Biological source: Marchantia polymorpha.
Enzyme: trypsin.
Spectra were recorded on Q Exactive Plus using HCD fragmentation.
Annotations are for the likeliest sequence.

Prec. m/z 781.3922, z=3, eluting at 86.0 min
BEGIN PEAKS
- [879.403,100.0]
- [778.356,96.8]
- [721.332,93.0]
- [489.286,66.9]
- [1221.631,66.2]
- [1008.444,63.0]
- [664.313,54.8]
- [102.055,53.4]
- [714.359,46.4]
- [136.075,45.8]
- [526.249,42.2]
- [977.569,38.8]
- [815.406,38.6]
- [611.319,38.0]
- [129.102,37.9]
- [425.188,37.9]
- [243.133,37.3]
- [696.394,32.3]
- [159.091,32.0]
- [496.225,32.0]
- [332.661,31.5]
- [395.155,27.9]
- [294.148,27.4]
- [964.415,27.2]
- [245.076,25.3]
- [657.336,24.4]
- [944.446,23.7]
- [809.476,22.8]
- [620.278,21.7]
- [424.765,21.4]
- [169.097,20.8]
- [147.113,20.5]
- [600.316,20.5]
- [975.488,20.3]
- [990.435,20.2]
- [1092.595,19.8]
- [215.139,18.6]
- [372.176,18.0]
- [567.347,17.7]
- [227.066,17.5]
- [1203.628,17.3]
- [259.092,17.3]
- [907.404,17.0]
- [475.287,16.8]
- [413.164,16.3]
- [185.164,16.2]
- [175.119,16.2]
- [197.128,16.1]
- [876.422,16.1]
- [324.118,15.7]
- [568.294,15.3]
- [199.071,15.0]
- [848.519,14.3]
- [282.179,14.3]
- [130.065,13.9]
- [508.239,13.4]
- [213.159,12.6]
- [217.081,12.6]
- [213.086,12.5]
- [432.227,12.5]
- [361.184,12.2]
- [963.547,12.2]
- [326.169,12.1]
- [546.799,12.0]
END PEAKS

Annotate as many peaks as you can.
147.113 y1, 294.148 y2, 425.188 y3, 496.225 y4, 664.313 y6, 332.661 y6²⁺, 721.332 y7, 778.356 y8, 879.403 y9, 1008.444 y10, 245.076 b2, 413.164 b4, 526.249 b5, 963.547 b9, 1092.595 b10, 546.799 b10²⁺, 1221.631 b11, 611.319 b11²⁺, 129.102 y1-H2O, 432.227 y4-CH4SO, 600.316 y6-CH4SO, 657.336 y7-CH4SO, 714.359 y8-CH4SO, 815.406 y9-CH4SO, 944.446 y10-CH4SO, 990.435 y10-H2O, 227.066 b2-H2O, 324.118 b3-H2O, 395.155 b4-H2O, 508.239 b5-H2O, 1203.628 b11-H2O, 102.055 a1, 217.081 a2, 169.097 internal PA, 185.164 internal VL-CO, 197.128 internal PV, 213.086 internal DP, 213.159 internal VL, 215.139 internal LE-CO, 243.133 internal LE, 259.092 internal EE, 282.179 internal PAL, 372.176 internal LEE, 568.294 internal PVLEE

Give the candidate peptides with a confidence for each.
EDPALKPVLEEIETGGPAAMM[+15.9949]K [95%]

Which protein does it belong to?
Uncharacterized protein (AXG93_2767s1050, A0A176VXI4), residues 157 to 178.

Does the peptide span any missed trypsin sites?
Missed cleavages: none.